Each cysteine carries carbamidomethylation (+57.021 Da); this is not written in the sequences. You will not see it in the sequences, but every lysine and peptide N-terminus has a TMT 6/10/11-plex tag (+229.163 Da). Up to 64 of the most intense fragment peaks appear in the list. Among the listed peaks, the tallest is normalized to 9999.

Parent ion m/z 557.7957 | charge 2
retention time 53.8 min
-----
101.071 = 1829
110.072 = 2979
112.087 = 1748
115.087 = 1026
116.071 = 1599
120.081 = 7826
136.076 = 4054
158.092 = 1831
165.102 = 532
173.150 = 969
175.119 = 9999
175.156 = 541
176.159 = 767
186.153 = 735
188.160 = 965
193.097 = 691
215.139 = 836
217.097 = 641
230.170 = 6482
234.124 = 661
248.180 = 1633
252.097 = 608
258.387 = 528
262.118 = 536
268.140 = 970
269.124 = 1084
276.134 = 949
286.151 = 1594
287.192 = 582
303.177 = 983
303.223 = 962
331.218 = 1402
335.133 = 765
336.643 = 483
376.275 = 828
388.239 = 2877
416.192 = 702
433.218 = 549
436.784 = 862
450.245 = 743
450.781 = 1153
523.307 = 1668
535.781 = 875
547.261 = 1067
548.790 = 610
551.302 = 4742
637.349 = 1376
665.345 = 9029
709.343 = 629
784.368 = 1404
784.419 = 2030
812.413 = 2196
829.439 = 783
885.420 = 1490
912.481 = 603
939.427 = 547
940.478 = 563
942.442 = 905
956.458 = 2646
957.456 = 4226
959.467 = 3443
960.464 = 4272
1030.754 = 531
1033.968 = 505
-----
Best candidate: TGYNFQR 99%
Mass error: -0.1 ppm | Explained intensity: 63% | Cleavages seen: 6 of 6 | Protein's organism: Mus musculus | Order not shown by the fragments: none
Annotation:
| m/z | ion |
|---|---|
| 175.119 | y1 |
| 665.345 | b4 |
| 120.081 | F immonium |
| 230.170 | intact tag |
| 551.302 | b3 |
| 136.076 | Y immonium |
| 388.239 | b2 |
| 812.413 | b5 |
| 784.419 | a5 |
| 158.092 | y1-NH3 |
| 101.071 | Q immonium |
| 112.087 | R-NH3 immonium |
| 523.307 | a3 |
| 286.151 | y2-NH3 |
| 784.368 | y6 |
| 331.218 | b1 |
| 637.349 | a4 |
| 547.261 | y4-NH3 |
| 303.177 | y2 |
| 303.223 | a1 |
| 276.134 | int FQ |
| 335.133 | int GYN |
| 450.245 | y3 |
| 234.124 | int NF-CO |
| 548.790 | precursor-H2O++ |
| 912.481 | a6 |
| 940.478 | b6 |
| 433.218 | y3-NH3 |
| 262.118 | int NF |

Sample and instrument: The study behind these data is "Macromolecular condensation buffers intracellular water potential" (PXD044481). Source organism: Mus musculus. Experimental condition: material: primary lung fibroblasts; tmt channels: control, hypoosmotic, hyperosmotic, low temperature, high temperature (duplicates) mixed in one run. Proteolytic enzyme: trypsin. For these measurements the instrument was Q Exactive and fragmentation was done by HCD.